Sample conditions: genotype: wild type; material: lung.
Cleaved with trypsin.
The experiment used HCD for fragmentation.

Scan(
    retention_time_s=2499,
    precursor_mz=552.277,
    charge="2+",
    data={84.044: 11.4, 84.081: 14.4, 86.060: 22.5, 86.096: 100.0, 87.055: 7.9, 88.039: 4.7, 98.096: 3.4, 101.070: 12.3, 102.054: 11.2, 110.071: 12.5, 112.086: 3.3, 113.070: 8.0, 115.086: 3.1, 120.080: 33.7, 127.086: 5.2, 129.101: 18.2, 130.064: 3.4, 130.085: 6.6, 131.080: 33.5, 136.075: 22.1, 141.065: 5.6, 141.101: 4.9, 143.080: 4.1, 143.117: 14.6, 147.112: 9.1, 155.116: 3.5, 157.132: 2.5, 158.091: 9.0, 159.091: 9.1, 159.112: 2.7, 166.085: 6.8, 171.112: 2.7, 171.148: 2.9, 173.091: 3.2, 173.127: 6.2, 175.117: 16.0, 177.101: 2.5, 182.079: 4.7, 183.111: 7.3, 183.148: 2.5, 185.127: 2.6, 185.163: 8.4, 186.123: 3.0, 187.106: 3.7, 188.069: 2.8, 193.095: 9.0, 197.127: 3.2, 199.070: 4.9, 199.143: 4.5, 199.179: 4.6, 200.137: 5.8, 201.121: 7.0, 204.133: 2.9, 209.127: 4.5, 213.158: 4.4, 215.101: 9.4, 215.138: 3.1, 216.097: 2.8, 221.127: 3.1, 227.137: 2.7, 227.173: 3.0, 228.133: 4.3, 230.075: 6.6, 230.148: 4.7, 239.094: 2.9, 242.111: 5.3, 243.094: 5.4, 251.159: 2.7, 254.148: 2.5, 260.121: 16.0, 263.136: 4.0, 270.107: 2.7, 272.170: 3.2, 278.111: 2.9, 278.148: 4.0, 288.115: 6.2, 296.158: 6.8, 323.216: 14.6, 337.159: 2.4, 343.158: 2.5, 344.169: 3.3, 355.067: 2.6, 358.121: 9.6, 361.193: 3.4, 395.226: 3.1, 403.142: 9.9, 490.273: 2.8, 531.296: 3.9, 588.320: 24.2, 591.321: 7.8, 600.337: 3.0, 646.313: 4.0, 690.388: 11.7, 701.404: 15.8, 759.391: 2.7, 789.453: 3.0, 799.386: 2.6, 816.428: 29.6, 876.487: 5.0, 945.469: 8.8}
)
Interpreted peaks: 86.096 -> immonium L/I, 131.080 -> a1, 816.428 -> y7, 588.320 -> y5, 260.121 -> a2, 175.117 -> y1, 701.404 -> y6, 84.044 -> immonium E-H2O, 102.054 -> immonium E, 403.142 -> b3, 159.091 -> immonium W, 158.091 -> y1-NH3, 945.469 -> y8, 288.115 -> b2, 88.039 -> immonium D, 228.133 -> internal IGG, 531.296 -> y4, 361.193 -> y2, 344.169 -> y2-NH3, 112.086 -> immonium R-NH3, 270.107 -> b2-H2O, 343.158 -> internal DIGG
ID: [Carbamidomethyl]-TEDIGGLWR
Confidence in the match: 85%
Other candidates: n/a
Modifications: carbamidomethylation on the N-terminus
Theoretical neutral mass: 1102.5407 Da
Share of listed intensity explained: 41%
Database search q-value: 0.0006
Stretches of unproven order: G6-L7